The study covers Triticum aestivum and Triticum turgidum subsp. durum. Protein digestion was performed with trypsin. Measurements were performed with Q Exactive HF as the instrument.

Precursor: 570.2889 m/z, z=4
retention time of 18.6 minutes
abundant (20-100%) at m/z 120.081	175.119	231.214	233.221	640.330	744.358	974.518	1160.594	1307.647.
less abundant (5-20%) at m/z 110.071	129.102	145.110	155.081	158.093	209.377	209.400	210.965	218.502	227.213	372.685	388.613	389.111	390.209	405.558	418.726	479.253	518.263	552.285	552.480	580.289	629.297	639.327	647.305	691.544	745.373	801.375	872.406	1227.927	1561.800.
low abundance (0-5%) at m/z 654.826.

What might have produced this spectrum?
(itraq4)-AK(itraq4)DQQDEGFVAGPEQQSR
Chance of being right: 0.99

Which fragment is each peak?
- 175.119: y1 +R
- 390.209: y3 +QS
- 518.263: y4 +Q
- 647.305: y5 +E
- 744.358: y6 +P
- 372.685: y6²⁺
- 801.375: y7 +G
- 872.406: y8 +A
- 974.518: b6
- 552.285: b7²⁺ +E
- 1160.594: b8 +G
- 1307.647: b9 +F
- 158.093: y1-NH3
- 629.297: y5-H2O
- 479.253: b6-NH3²⁺
- 155.081: int(GP)
- 120.081: F immonium
- 145.110: cleaved tag

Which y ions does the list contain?
y1, y3, y4, y5, y6, y7 and y8.

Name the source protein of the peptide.
Cupin type-1 domain-containing protein (TRITD_4Bv1G004800, A0A9R0STR6, Triticum turgidum), residues 564 to 581.